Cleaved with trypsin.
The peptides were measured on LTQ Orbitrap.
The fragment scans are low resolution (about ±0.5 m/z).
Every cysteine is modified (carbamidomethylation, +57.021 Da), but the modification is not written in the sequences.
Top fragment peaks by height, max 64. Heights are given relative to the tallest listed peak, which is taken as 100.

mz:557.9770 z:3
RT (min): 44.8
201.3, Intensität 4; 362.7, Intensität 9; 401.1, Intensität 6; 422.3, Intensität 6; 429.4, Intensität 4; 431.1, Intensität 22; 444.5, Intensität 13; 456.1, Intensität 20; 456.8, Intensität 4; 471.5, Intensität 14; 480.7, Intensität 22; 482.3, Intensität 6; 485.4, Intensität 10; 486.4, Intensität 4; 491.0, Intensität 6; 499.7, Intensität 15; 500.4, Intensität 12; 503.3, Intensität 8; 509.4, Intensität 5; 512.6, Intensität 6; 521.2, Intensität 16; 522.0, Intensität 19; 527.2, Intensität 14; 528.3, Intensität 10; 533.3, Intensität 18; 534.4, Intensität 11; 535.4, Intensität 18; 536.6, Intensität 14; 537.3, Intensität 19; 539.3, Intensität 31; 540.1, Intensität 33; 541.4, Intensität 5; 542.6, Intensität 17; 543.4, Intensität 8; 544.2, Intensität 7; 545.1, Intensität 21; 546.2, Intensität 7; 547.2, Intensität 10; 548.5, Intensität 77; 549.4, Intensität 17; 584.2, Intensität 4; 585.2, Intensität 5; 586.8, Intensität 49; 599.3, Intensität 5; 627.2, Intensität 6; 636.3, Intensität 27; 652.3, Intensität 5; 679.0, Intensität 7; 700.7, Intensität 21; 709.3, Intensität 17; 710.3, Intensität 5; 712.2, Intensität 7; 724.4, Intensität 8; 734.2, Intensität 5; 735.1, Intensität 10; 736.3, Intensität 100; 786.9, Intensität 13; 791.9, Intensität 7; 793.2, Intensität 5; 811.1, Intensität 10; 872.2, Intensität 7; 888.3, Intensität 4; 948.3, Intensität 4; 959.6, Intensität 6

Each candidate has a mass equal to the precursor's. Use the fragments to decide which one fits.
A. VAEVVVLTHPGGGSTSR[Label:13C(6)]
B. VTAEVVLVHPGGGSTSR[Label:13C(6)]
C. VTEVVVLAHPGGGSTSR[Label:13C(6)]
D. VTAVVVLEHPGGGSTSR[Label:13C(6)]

Option B. Matched b and y fragment ions: 10 for A, 20 for B, 13 for C and 12 for D.

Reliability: 0.99
Interpreted peaks: 362.7 y(8)++, 401.1 b(4), 431.1 y(9)++, 456.1 y(4), 480.7 y(10)++, 482.3 b(5)-H2O, 537.3 y(11)++, 586.8 y(12)++, 599.3 b(6), 627.2 y(7), 636.3 y(13)++, 652.3 b(14)++, 700.7 y(14)++, 724.4 y(8), 736.3 y(15)++, 786.9 y(16)++